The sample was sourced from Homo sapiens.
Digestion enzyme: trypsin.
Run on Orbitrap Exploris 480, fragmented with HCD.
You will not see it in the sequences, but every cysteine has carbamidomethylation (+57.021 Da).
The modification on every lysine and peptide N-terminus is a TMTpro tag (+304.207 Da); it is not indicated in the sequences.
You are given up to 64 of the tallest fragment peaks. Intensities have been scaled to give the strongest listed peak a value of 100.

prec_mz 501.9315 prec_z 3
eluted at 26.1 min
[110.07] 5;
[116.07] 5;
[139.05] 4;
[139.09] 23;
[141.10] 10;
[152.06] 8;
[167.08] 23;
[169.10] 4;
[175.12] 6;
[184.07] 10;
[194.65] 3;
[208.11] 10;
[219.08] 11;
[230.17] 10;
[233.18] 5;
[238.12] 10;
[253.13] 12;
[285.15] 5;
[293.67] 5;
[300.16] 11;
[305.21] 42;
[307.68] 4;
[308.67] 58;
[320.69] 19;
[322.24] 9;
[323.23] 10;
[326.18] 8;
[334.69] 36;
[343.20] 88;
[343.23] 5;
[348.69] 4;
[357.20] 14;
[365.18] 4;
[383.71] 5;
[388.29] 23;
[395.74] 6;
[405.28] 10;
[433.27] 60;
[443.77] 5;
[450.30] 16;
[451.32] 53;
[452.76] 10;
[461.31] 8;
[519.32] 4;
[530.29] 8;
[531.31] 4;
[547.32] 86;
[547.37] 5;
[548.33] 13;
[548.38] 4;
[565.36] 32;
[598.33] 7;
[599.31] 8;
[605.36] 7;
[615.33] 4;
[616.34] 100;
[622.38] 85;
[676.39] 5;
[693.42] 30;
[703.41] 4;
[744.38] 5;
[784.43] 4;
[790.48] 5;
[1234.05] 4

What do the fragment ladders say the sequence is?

The precursor appears at m/z 501.9315 with charge 3+; its neutral mass is 1502.773 Da.

Starting from water plus a proton (19.018), the y series reads from the C-terminus:
y1 451.32: +432.30 = K(+304.21)
y2 565.36: +114.04 = N
y3 622.38: +57.02 = G
y4 693.42: +71.04 = A
y5 790.48: +97.06 = P
From the last y ion up to MH+: 713.30 = residues left unassigned

Reading the b ions from the N-terminus, with a proton (1.007) as the start:
b1 433.27: +432.26 = Q with the terminal +304.21
b2 547.32: +114.05 = N

Across the two ladders, b 547.32 to the complement of y 790.48: 166.99 = S(+79.97)

The peptide matched here is QNS[Phospho]PAGNK; its mass is calculated as 1502.774 Da.

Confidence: high
Peak labels:
451.32: y1+
565.36: y2+
622.38: y3+
693.42: y4+
790.48: y5+
395.74: y5++
433.27: b1+
547.32: b2+
605.36: y3-NH3+
676.39: y4-NH3+
530.29: b2-NH3+
616.34: b3-H3PO4+
784.43: b5-H3PO4+
405.28: a1+
519.32: a2+
141.10: int PA-CO
169.10: int PA
305.21: cleaved tag